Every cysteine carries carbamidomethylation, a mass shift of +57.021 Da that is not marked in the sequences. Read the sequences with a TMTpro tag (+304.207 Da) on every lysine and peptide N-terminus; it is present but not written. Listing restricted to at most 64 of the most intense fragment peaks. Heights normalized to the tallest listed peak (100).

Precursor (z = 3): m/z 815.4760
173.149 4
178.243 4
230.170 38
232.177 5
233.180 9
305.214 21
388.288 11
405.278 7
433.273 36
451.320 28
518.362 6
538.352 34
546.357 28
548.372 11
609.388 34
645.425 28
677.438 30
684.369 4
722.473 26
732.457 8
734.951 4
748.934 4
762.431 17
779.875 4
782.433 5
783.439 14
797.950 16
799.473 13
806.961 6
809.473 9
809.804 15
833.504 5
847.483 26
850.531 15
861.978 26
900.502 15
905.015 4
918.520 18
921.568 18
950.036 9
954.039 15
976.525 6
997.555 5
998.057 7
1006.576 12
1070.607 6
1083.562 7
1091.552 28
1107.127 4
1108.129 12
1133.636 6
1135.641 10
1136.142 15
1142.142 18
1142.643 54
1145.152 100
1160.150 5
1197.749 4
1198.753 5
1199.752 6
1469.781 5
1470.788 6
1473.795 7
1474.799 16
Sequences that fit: {"QLVSDEDKAQLASK": 0.99}
Mods: only the fixed ones; Formula: C88[13C]21H185N21[15N]6O34; Intensity explained: 58%; From protein: Large ribosomal subunit protein uL3m (MRPL3, P09001); Position in protein: 63-76; Organism: Homo sapiens
Peak labels:
ion	m/z
tag ion	305.214
a1	405.278
b1	433.273
y1	451.320
a2	518.362
y2	538.352
b2	546.357
y3	609.388
b3	645.425
y7(2+)	677.438
y4	722.473
b4	732.457
y8(2+)	734.951
b8(2+)	762.431
b9(2+)	797.950
y9(2+)	799.473
precursor-18(3+)	809.473
precursor-17(3+)	809.804
y5-17	833.504
b5	847.483
y5	850.531
b10(2+)	861.978
y11(2+)	900.502
b11(2+)	918.520
y6	921.568
y12(2+)	950.036
b12(2+)	954.039
b6	976.525
b13(2+)	997.555
y13-17(2+)	998.057
y13(2+)	1006.576
b7	1091.552

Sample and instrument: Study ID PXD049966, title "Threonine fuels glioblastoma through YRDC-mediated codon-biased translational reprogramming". Sample species: Homo sapiens. Cell pellets lysed in NP-40 buffer with protease and phosphatase inhibitors; 50 µg protein trypsin-digested, TMTpro labelled, fractionated, and analysed on an Orbitrap Fusion Lumos with MS2 acquisition. Digestion protease: trypsin. Acquisition details: instrument Orbitrap Fusion Lumos, fragmentation HCD.